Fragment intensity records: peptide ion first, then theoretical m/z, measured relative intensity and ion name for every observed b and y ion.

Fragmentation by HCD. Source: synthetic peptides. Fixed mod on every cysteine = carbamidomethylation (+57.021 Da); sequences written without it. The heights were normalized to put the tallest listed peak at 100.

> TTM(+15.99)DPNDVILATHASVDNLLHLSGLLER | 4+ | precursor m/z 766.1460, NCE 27
203.103	26	b2
350.138	4	b3
462.767	16	y8++
465.165	21	b4
519.309	2	y9++
587.351	7	y5
591.992	5	y16+++
625.674	4	y17+++
632.872	9	y11++
649.353	5	y18+++
674.383	16	y6
687.048	5	y19+++
690.386	4	y12++
724.743	9	y20+++
748.856	2	b14++
757.766	2	y21+++
759.039	4	b21+++
783.436	9	y14++
787.467	12	y7
791.288	2	b7
796.108	4	y22+++
818.954	11	y15++
834.122	7	y23+++
866.473	100	y24+++
887.484	9	y16++
904.815	61	y25+++
924.526	11	y8
938.008	9	y17++
953.827	51	y26+++
973.526	14	y18++
987.510	2	y27+++
1012.983	4	b19++
1030.068	16	y19++
1086.610	14	y20++
1136.145	4	y21++
1193.658	2	y22++
1250.680	2	y23++
1299.206	4	y24++

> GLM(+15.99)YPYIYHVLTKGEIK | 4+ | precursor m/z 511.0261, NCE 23
147.113	5	y1
171.113	29	b2
260.197	14	y2
318.148	24	b3
512.811	10	y9++
520.964	67	y13+++
575.319	90	y14+++
594.343	24	y10++
624.331	100	y15+++
650.885	14	y11++
732.417	14	y12++
741.328	5	b6
780.943	95	y13++

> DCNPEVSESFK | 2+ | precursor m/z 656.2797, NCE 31
147.113	11	y1
276.065	46	b2
294.181	3	y2
381.213	13	y3
390.108	9	b3
461.729	15	y8++
510.256	10	y4
597.288	22	y5
696.356	21	y6
825.399	8	y7
922.452	100	y8
1036.495	27	y9

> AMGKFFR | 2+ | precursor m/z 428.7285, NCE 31
175.119	11	y1
203.085	9	b2
260.106	2	b3
299.179	5	y4++
322.187	8	y2
327.690	19	y5++
393.210	28	y6++
469.256	43	y3
597.351	10	y4
654.372	100	y5
785.413	7	y6

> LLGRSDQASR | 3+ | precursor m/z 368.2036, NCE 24
175.119	2	y1
227.175	3	b2
262.151	2	y2
333.188	3	y3
438.718	100	y8++
461.247	4	y4
495.260	84	y9++
663.306	2	y6

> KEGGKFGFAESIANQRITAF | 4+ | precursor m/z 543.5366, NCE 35
166.086	100	y1
237.123	12	y2
258.145	2	b2
372.188	1	b4
380.189	2	b11+++
426.224	1	b8++
461.743	3	b9++
500.283	2	b5
526.264	6	b10++
569.780	14	b11++
574.297	10	b16+++
607.356	4	y5
611.992	3	b17+++
625.330	1	y11++
626.322	4	b12++
645.674	3	b18+++
735.415	3	y6
849.458	5	y7
860.942	1	b16++
917.484	1	b17++
922.478	2	b9
1138.553	1	b11

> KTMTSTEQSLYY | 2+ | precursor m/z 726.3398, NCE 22
182.081	16	y1
345.145	69	y2
361.190	2	b3
454.213	1	b8++
458.229	2	y3
462.238	5	b4
497.729	9	b9++
545.261	27	y4
549.270	3	b5
554.271	12	b10++
635.803	24	b11++
650.318	3	b6
673.319	3	y5
779.360	6	b7
802.362	1	y6
907.419	9	b8
994.451	17	b9
1091.489	2	y9
1107.535	100	b10
1270.598	21	b11

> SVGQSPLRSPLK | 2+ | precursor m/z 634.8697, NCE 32
147.113	6	y1
187.108	39	b2
244.129	7	b3
357.250	1	y3
372.188	9	b4
405.763	21	y7++
449.279	20	y8++
459.220	10	b5
541.819	31	y10++
591.354	4	y11++
600.383	19	y5
713.467	8	y6
810.520	100	y7
897.552	57	y8
1025.610	3	y9
1082.632	30	y10